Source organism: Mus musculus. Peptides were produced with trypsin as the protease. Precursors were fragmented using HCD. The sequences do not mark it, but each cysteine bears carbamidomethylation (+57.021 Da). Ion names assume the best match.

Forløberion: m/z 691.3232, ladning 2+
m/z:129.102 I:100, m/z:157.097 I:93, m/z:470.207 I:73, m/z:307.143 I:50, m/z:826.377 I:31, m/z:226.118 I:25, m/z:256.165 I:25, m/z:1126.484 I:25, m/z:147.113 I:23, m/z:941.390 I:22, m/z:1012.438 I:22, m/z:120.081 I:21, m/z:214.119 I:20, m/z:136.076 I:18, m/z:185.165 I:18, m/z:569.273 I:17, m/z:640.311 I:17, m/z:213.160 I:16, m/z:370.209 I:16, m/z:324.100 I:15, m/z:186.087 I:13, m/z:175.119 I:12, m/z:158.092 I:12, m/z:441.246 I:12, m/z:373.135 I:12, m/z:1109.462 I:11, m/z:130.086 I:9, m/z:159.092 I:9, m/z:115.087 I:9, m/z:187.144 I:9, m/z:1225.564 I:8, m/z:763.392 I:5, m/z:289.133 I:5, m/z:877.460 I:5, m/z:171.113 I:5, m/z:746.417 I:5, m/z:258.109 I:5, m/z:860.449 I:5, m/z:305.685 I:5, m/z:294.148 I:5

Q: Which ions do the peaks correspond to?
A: a(1) (129.102), y(1)-NH3 (130.086), Y immonium (136.076), y(1) (147.113), b(1) (157.097), NA-CO internal (158.092), AV internal (171.113), NA internal (186.087), VN internal (214.119), b(2) (256.165), GEA internal (258.109), y(2)-H2O (289.133), y(2) (307.143), YC internal (324.100), b(3) (370.209), ADGE internal (373.135), b(4) (441.246), y(3) (470.207), y(4) (569.273), y(5) (640.311), y(7) (826.377), y(9) (1012.438), y(10)-NH3 (1109.462), y(10) (1126.484)

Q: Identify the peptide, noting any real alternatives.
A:
1. (+43.01)-LVNADGEAVYCK [0.90]

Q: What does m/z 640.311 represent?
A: The m/z 640.311 peak is y(5), meaning the last 5 residues (AVYCK), charge 1+.

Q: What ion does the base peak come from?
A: The peak at m/z 129.102 is a(1): the first residue (L), charge 1+, minus CO.

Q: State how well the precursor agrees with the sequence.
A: Compared with the calculated m/z (691.3245), the error amounts to -1.8 ppm.

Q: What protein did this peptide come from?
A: Catalase (Cat, P24270), residues 222 to 233.